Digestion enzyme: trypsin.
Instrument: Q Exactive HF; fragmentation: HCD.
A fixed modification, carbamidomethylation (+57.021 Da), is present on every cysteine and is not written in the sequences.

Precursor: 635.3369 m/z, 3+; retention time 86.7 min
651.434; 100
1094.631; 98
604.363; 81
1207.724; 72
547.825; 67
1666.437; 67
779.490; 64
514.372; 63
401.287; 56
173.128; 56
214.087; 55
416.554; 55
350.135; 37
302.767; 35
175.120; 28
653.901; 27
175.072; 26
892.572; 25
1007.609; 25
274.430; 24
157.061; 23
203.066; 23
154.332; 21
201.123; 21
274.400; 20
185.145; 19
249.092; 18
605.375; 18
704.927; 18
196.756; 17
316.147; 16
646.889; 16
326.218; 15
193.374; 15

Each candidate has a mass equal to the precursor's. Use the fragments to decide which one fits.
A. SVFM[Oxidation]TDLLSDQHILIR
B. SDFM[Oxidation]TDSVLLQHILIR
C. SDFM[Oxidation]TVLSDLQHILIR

Choose C, SDFM[Oxidation]TVLSDLQHILIR. In terms of matched b and y ions, the counts are 10 for A, 10 for B and 15 for C.

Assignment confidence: 99%
Labelled peaks:
173.128 → int. TV-28
175.072 → a2
175.120 → y1
201.123 → int. TV
203.066 → b2
249.092 → int. M[Oxidation]T
326.218 → y5^2+
350.135 → b3
401.287 → y3
514.372 → y4
547.825 → y9^2+
604.363 → y10^2+
651.434 → y5
653.901 → y11^2+
779.490 → y6
892.572 → y7
1007.609 → y8
1094.631 → y9
1207.724 → y10